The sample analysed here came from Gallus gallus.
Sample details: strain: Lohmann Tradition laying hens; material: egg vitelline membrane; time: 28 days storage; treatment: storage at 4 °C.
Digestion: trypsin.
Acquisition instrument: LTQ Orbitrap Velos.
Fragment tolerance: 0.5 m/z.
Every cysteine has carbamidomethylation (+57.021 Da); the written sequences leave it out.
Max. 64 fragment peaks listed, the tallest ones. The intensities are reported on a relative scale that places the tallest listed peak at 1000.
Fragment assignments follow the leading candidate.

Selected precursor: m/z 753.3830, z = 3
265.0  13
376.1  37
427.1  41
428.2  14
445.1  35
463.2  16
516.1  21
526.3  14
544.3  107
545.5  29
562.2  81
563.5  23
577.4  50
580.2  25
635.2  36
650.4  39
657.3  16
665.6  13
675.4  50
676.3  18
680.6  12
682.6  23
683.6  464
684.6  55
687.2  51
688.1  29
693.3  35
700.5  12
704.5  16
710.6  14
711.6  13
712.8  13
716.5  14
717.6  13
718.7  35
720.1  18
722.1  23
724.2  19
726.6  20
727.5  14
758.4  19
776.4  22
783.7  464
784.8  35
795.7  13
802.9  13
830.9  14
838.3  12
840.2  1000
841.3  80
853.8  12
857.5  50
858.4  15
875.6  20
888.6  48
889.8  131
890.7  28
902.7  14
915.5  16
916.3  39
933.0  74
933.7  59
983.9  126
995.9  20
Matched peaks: y15(2+) = 840.2 | y14(2+) = 783.7 | y12(2+) = 683.6 | y16(2+) = 889.8 | y18(2+) = 983.9 | b10-H2O(2+) = 544.3 | b5-H2O = 562.2 | y17(2+) = 933.0 | y10(2+) = 577.4 | b6-H2O = 675.4 | b3-H2O = 376.1 | b6 = 693.3 | b5 = 580.2 | b7-H2O = 776.4 | b6-H2O iso1 = 676.3
Best candidate: EYTSVITVPN(deam)GGHWGKWGIR
Confidence: strong
Modified residues: deamidation on N10
Chemical formula: C104H152N28O29
Cleavages seen: 7 of 19
From protein: Vitelline membrane outer layer protein 1 (VMO1, P41366)
Protein positions: 24-43
Taxon: Gallus gallus
Measured neutral mass: 2257.127 Da
Residues whose order the peaks leave open: E1-Y2, T7-V8, P9-N10, G11-R20